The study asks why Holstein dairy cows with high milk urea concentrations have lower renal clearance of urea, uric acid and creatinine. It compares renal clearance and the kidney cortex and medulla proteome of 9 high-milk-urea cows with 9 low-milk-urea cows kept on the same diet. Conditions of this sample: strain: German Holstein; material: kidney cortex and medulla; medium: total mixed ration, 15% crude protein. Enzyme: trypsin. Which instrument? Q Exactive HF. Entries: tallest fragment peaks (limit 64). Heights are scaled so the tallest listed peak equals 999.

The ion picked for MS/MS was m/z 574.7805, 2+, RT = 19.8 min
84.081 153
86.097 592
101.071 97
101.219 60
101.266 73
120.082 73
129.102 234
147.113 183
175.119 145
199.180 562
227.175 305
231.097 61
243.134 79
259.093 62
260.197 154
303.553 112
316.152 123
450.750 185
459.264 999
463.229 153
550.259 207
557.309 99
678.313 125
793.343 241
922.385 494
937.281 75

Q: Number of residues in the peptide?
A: Residues: 11.

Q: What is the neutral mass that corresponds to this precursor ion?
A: First m/z − 1.00728, then × 2: 1147.546 Da.

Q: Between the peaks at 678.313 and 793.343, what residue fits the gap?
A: That is a gap of 115.030, so it matches aspartate (D) (residue mass 115.027).

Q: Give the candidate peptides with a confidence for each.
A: {"LLEDQSGSGSR": "99%"}

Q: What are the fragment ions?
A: imm. L/I = 86.10, a2 = 199.18, y9 = 922.39, b2 = 227.18, y8 = 793.34, y6 = 550.26, y5 = 463.23, y1 = 175.12, y7 = 678.31, imm. Q = 101.07, internal-LE = 243.13

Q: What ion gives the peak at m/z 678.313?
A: m/z 678.313 is y7: the last 7 residues (QSGSGSR), charge 1+.

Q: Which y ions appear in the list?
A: y1, y5, y6, y7, y8 and y9.

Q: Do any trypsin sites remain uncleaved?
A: There are none.

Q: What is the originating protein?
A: Zinc finger FYVE domain-containing protein 26 (ZFYVE26, E1BLZ4), residues 682 to 692.